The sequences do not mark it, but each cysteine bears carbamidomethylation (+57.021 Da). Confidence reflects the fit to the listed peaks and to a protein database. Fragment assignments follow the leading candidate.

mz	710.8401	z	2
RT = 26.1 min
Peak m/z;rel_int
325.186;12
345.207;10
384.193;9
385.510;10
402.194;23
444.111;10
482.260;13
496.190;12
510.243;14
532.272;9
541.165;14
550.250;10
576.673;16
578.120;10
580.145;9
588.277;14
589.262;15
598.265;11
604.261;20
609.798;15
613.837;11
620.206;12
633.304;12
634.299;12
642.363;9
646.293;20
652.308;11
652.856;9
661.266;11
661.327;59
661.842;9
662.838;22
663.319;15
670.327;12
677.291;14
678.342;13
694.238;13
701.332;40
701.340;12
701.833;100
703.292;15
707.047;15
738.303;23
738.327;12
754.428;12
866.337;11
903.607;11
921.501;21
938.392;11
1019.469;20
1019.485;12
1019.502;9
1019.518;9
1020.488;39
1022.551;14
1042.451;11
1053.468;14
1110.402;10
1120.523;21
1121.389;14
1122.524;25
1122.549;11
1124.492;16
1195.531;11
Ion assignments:
mz,ion
345.207,y3
738.303,y6
1019.485,y9
510.243,y9^2
1120.523,y10
402.194,b4
921.501,y9-H3PO4
1022.551,y10-H3PO4
384.193,b4-H2O
661.842,precursor-H3PO4^2
701.833,precursor-H2O^2
Peptide: NSVTPLAS[Phospho]PEPTK
Certainty: 85%
Formula: C58H98N15O24P; Monoisotopic mass: 1419.6647 Da; Precursor mass error: +0.7 ppm; Protein: 6-phosphofructo-2-kinase/fructose-2,6-bisphosphatase 3 (PFKFB3, Q16875); Residues: 460-472; Protein's organism: Homo sapiens

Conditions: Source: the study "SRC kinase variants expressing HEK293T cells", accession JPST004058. Sample organism: Homo sapiens. The sample: strain: HEK293T; material: cell lysate; extract: TiO2 phosphopeptide enrichment. Proteolytic enzyme: trypsin.